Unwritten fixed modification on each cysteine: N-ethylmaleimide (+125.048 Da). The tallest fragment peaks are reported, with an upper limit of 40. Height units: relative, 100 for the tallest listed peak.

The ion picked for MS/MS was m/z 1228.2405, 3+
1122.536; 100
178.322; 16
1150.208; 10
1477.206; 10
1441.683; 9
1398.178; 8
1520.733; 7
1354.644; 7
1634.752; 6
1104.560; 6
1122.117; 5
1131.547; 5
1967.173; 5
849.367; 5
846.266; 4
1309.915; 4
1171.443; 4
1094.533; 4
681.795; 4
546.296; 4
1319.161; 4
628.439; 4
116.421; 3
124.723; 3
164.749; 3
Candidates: {"ESTPPMSASSASGAFSPASVDRETLDSPTMELTPTK": 0.90}
Modifications: none
Chemical formula: C154H248N40O60S2
Monoisotopic mass: 3681.7026 Da
Matched intensity: 67%
Bond coverage: 10 of 35
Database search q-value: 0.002
Precursor neutral mass: 3681.700 Da
What each peak is: {"y20 2+": 1094.533, "y10": 1104.560, "y33 3+": 1122.536, "y25 2+": 1319.161, "y26 2+": 1354.644, "y27 2+": 1398.178, "y28 2+": 1441.683, "y29 2+": 1477.206, "y30 2+": 1520.733, "y32 2+": 1634.752}

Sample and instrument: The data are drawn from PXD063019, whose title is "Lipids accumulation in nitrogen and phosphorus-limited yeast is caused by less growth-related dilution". Species listed for the study: Yarrowia lipolytica and Rhodotorula toruloides. Cryomilled cells lysed in SDS, reduced, NEM-alkylated, methanol-chloroform precipitated, UPS2 spiked, LysC/trypsin digested, medium-pH reverse-phase fractionated into 24 fractions; label-free DDA on nLC-1200 with Orbitrap Fusion Lumos, 90-min gradient. Recorded for this sample: strain: IFO0880; material: cells; method: label-free data-dependent acquisition, Orbitrap Fusion Lumos. Proteins were cut into peptides with trypsin. Fragmentation by HCD.